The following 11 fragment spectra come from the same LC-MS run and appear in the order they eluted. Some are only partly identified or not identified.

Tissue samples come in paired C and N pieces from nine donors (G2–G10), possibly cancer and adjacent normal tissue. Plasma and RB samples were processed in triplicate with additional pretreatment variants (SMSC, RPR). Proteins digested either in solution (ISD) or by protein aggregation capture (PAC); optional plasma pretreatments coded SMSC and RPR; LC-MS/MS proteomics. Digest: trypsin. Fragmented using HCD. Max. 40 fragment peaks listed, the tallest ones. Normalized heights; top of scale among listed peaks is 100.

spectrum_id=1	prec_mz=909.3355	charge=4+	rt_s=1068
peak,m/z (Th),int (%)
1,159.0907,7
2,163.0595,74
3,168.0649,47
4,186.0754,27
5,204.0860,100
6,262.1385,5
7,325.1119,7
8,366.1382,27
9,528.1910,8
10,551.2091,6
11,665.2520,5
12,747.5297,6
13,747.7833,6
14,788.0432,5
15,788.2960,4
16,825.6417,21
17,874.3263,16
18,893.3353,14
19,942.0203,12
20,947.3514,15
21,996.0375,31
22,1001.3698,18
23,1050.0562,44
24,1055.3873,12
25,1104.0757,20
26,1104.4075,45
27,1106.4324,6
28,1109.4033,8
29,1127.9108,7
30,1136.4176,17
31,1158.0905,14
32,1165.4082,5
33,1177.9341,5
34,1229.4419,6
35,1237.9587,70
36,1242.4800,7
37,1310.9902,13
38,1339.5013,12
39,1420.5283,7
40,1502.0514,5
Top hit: WGQN(+1362.48)C(+57.02)SC(+57.02)HHGGYYNC(+57.02)EDK (high)
Modified residues: an N-glycan of composition HexNAc2Hex5Fuc1 on N4, carbamidomethylation on C5, carbamidomethylation on C7 and carbamidomethylation on C15
Formula: C145H212N32O71S3
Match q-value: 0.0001
Order not fixed by the main ion series: W1-H8, H9-Y13, C15-E16, D17-K18
Peaks accounted for: 204.0860 ox HexNAc, 1237.9587 Y1++, 168.0649 ox HexNAc-2H2O, 186.0754 ox HexNAc-H2O, 366.1382 ox HexHexNAc, 825.6417 Y1+++, 1001.3698 Y4+++, 1136.4176 Y0++, 874.3263 Y1+Fuc+++, 947.3514 Y3+++, 893.3353 Y2+++, 1310.9902 Y1+Fuc++, 942.0203 Y2+Fuc+++, 1055.3873 Y5+++, 1339.5013 Y2++, 528.1910 ox Hex2HexNAc, 1242.4800 y10, 1420.5283 Y3++, 159.0907 imm W, 551.2091 y4, 665.2520 y5, 262.1385 y2

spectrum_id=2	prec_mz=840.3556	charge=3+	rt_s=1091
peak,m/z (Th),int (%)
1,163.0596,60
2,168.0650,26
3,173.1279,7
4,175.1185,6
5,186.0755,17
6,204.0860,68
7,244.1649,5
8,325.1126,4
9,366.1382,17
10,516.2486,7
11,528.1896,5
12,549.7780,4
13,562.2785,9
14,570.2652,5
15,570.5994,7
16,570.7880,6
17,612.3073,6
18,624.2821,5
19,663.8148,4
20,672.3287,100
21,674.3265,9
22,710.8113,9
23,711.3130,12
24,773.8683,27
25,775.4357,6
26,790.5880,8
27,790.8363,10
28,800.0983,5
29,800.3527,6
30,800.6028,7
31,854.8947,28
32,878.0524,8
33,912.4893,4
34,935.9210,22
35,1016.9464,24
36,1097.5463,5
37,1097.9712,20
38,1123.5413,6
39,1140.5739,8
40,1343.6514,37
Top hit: NN(+1378.48)HTASILDR (high)
Modified residues: an N-glycan of composition HexNAc2Hex6 on N2
Formula: C98H163N19O57
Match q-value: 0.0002
Order not fixed by the main ion series: T4-D9
Peaks accounted for: 672.3287 Y1++, 204.0860 ox HexNAc, 1343.6514 Y1, 854.8947 Y3++, 773.8683 Y2++, 168.0650 ox HexNAc-2H2O, 1016.9464 Y5++, 935.9210 Y4++, 186.0755 ox HexNAc-H2O, 366.1382 ox HexHexNAc, 1140.5739 Y0, 570.5994 Y3+++ M+1, 516.2486 Y2+++, 570.7880 Y0++, 775.4357 y7, 175.1185 y1, 624.2821 Y4+++, 570.2652 Y3+++, 528.1896 ox Hex2HexNAc, 912.4893 y8

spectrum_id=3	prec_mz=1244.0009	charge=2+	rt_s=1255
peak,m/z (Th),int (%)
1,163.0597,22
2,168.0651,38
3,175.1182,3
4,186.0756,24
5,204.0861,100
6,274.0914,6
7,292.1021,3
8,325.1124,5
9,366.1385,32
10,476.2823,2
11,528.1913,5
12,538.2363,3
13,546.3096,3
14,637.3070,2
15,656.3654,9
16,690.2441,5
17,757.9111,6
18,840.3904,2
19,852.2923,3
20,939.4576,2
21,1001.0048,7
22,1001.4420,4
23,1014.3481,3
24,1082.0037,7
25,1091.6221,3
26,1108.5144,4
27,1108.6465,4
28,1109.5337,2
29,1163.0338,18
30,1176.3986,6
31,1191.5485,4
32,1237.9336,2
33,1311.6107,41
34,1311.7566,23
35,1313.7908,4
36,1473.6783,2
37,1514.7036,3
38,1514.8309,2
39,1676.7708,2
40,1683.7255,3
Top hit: GC(+57.02)MANVTVTR with an N-glycan of about 1378 Da, composition not settled (high)
Peaks accounted for: 204.0861 ox HexNAc, 1311.6107 Y1, 168.0651 ox HexNAc-2H2O, 366.1385 ox HexHexNAc, 186.0756 ox HexNAc-H2O, 528.1913 ox Hex2HexNAc, 1108.5144 Y0, 1514.7036 Y2, 175.1182 y1, 476.2823 y4

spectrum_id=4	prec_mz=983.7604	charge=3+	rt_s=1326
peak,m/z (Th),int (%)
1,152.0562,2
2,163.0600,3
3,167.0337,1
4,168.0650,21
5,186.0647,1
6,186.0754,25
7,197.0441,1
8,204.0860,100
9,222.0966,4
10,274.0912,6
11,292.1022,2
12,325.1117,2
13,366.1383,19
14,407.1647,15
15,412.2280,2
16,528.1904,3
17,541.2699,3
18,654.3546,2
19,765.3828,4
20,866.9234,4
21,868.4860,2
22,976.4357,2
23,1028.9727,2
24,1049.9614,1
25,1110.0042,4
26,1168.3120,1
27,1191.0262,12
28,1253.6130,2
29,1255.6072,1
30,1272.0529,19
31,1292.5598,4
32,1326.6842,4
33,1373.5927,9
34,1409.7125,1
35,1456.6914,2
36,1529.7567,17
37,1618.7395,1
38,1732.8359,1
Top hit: C(+57.02)ANITIIEHQK, glycosylated (about 1623 Da of glycan, composition uncertain) (high)
Peaks accounted for: 204.0860 ox HexNAc, 186.0754 ox HexNAc-H2O, 168.0650 ox HexNAc-2H2O, 366.1383 ox HexHexNAc, 1529.7567 Y1, 866.9234 Y2++, 1326.6842 Y0, 1110.0042 Y5++, 765.3828 Y1++, 528.1904 ox Hex2HexNAc, 541.2699 y4, 1028.9727 Y4++, 654.3546 y5, 412.2280 y3, 868.4860 y7, 1732.8359 Y2

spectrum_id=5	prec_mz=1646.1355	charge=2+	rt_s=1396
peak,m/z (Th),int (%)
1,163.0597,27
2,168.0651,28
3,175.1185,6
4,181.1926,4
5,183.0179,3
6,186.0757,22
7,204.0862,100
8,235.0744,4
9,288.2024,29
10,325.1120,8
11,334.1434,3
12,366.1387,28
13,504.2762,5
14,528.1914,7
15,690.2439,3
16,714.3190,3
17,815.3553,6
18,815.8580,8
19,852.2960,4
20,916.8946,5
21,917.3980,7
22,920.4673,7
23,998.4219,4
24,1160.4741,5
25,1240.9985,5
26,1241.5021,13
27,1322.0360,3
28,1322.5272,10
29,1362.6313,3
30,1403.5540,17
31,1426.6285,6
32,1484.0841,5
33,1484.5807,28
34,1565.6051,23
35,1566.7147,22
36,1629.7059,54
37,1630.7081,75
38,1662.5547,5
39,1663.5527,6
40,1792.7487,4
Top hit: M(+15.99)SVC(+57.02)TDNVTDLR with an N-glycan of about 1865 Da, composition not settled (high)
Peaks accounted for: 204.0862 ox HexNAc, 1630.7081 Y1 M+1, 1629.7059 Y1, 288.2024 y2, 366.1387 ox HexHexNAc, 168.0651 ox HexNAc-2H2O, 186.0757 ox HexNAc-H2O, 815.8580 Y1++ M+1, 528.1914 ox Hex2HexNAc, 917.3980 Y2++ M+1, 175.1185 y1, 1426.6285 Y0, 815.3553 Y1++, 504.2762 y4, 916.8946 Y2++, 235.0744 b2, 334.1434 b3

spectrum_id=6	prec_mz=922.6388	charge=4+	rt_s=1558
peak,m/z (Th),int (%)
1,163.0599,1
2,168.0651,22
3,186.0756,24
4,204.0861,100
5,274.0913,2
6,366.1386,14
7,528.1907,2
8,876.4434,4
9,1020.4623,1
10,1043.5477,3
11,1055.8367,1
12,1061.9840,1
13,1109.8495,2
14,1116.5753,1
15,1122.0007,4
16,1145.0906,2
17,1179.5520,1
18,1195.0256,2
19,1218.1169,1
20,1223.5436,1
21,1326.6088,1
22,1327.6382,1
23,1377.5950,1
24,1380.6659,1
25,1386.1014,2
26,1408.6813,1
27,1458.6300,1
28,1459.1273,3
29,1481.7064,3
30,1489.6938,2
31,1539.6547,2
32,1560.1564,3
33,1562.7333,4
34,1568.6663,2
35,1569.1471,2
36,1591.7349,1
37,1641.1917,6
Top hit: N(+1647.61)STFTYFTSDHGGHLEAR (high)
Modified residues: an N-glycan of composition HexNAc5Hex3Fuc1 on N1
Formula: C153H231N31O74
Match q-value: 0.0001
Order not fixed by the main ion series: N1-T5, T8-D10, H11-R18
Peaks accounted for: 204.0861 ox HexNAc, 186.0756 ox HexNAc-H2O, 168.0651 ox HexNAc-2H2O, 366.1386 ox HexHexNAc, 1122.0007 Y1++, 876.4434 y8, 1195.0256 Y1+Fuc++, 528.1907 ox Hex2HexNAc, 1489.6938 y13, 1020.4623 Y0++, 1179.5520 y11, 1326.6088 y12, 1223.5436 Y2++

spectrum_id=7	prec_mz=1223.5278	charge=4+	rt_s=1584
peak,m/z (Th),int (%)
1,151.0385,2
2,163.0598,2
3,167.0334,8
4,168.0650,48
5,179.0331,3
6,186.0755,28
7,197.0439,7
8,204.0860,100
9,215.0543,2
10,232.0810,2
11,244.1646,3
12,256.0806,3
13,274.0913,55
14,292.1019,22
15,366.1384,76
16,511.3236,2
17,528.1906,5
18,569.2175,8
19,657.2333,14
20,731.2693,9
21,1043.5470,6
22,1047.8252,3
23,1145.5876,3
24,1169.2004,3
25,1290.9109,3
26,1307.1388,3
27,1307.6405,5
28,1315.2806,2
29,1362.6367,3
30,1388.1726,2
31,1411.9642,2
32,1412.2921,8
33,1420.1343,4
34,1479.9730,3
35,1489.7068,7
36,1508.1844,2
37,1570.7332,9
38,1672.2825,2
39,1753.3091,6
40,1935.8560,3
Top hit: unknown

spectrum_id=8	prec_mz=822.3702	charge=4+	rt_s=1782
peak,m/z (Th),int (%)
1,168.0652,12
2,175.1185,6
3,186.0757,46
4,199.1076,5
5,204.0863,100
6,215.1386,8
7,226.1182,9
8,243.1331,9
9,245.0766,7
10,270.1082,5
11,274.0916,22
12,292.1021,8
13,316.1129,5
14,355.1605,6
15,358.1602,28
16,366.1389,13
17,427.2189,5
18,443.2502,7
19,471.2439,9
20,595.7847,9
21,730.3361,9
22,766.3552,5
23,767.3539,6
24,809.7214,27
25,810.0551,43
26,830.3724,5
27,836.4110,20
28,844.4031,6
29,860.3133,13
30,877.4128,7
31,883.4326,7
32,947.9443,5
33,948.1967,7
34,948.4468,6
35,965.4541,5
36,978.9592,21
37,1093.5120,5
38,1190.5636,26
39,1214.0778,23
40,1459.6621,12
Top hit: LEDLPT(+859.31)VEAPGDPQEPQNNAHR (high)
Modified residues: O-linked sugar of composition HexNAc2Hex1NeuAc1 on T6
Formula: C135H212N34O61
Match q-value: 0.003
Order not fixed by the main ion series: L1-E2, P5-V7, E8-A9, P10-D12, P16-H21
Peaks accounted for: 204.0863 ox HexNAc, 186.0757 ox HexNAc-H2O, 810.0551 Y0+++ M+1, 358.1602 b3, 809.7214 Y0+++, 1190.5636 y10, 1214.0778 Y0++, 274.0916 ox NeuAc-H2O, 978.9592 y18++, 836.4110 y7, 366.1389 ox HexHexNAc, 1459.6621 y13, 168.0652 ox HexNAc-2H2O, 226.1182 internal-PQ, 471.2439 b4, 595.7847 y10++, 243.1331 b2, 730.3361 y13++, 215.1386 a2, 292.1021 ox NeuAc, 877.4128 Y1+++, 443.2502 a4, 245.0766 internal-ED, 355.1605 internal-PQE, 175.1185 y1, 965.4541 y8, 830.3724 y15++, 270.1082 internal-PGD, 427.2189 internal-DLPT, 199.1076 internal-PT, 1093.5120 y9

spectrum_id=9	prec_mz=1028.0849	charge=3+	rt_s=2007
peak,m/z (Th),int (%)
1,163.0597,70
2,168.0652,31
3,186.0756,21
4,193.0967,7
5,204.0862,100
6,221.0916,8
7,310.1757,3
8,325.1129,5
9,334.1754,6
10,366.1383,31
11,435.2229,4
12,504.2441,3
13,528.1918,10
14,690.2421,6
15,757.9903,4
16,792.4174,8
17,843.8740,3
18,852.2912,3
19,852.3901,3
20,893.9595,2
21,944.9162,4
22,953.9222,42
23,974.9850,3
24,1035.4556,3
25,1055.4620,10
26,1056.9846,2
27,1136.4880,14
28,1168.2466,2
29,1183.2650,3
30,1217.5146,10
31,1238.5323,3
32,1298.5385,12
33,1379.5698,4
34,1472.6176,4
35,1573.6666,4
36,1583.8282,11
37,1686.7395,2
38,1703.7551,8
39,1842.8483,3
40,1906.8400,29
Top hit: GYLTSFEM(+15.99)FN(+1378.48)STYK (high)
Modified residues: oxidation on M8 and an N-glycan of composition HexNAc2Hex6 on N10
Formula: C130H196N18O65S
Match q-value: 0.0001
Order not fixed by the main ion series: G1-Y2, S5-T12, Y13-K14
Peaks accounted for: 204.0862 ox HexNAc, 953.9222 Y1++, 366.1383 ox HexHexNAc, 168.0652 ox HexNAc-2H2O, 1906.8400 Y1, 186.0756 ox HexNAc-H2O, 1136.4880 Y3++, 1298.5385 Y5++, 1217.5146 Y4++, 528.1918 ox Hex2HexNAc, 1055.4620 Y2++, 1703.7551 Y0, 221.0916 b2, 193.0967 a2, 334.1754 b3, 435.2229 b4, 757.9903 Y3+++, 852.3901 Y0++, 504.2441 b5-H2O, 310.1757 y2

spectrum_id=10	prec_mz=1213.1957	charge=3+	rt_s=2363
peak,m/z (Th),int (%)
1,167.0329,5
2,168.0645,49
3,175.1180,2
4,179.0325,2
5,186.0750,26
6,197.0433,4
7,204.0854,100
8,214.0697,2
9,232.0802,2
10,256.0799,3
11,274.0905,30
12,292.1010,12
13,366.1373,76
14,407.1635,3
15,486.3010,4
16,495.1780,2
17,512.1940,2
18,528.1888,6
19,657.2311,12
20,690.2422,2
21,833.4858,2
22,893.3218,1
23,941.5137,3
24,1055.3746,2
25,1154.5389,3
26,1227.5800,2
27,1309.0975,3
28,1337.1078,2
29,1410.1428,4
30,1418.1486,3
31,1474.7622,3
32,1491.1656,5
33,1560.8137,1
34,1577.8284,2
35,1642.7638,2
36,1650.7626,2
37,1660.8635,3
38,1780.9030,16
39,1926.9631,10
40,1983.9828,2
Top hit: MIEN(+2059.73)GSLSFLPTLR (high)
Modified residues: an N-glycan of composition HexNAc4Hex5Fuc1NeuAc1 on N4
Formula: C149H245N23O78S
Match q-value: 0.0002
Order not fixed by the main ion series: M1-L7, S8-L10, P11-L13
Peaks accounted for: 204.0854 ox HexNAc, 366.1373 ox HexHexNAc, 168.0645 ox HexNAc-2H2O, 274.0905 ox NeuAc-H2O, 186.0750 ox HexNAc-H2O, 1780.9030 Y1, 657.2311 ox HexHexNAcNeuAc, 292.1010 ox NeuAc, 1926.9631 Y1+Fuc, 528.1888 ox Hex2HexNAc, 486.3010 y4, 1154.5389 Y4++, 1577.8284 Y0, 175.1180 y1, 1983.9828 Y2, 512.1940 ox HexHexNAcFuc, 833.4858 y7

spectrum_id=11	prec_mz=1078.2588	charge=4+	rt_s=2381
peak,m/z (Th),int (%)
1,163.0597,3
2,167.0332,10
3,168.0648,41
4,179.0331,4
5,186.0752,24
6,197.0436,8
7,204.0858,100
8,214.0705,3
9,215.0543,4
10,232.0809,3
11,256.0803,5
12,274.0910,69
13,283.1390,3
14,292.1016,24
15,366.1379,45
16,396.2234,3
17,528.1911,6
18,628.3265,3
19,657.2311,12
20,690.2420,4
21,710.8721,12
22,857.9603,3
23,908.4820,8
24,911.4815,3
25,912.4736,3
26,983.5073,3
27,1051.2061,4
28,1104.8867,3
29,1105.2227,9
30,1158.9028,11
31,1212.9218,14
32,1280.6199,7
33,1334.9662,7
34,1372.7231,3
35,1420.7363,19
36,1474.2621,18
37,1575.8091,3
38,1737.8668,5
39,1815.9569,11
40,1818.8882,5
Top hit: not identified